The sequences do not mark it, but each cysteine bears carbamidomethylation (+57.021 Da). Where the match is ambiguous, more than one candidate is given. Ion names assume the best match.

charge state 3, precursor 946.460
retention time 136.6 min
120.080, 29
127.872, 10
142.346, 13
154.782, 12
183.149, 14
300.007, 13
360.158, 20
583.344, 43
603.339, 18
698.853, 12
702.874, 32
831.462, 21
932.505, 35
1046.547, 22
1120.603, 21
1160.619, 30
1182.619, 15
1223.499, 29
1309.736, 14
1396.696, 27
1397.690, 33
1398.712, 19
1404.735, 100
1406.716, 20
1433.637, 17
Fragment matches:
* 603.34 = y5
* 831.46 = y7
* 932.51 = y8
* 1160.62 = y10
* 1404.74 = y12
* 702.87 = y12(2+)
* 1223.50 = b10
* 1433.64 = b12
* 360.16 = internal PFD
* 120.08 = imm(F)
Likeliest peptide: PYWEKDDASMPLPFDLTDIVSELR
Certainty: good, 90%
Close rivals: none in contention
Modified residues: none
Elemental formula: C129H193N29O41S
Intensity explained: 53%
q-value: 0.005

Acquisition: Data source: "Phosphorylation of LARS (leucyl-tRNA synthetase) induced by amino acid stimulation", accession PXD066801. Organism(s): Homo sapiens. The sample: strain: HEK293T; material: cells; genotype: overexpression of FLAG-tagged LARS; extract: anti-FLAG affinity purification, in-gel digest of LARS band. Proteins were proteolysed with trypsin. Instrument = Orbitrap Eclipse.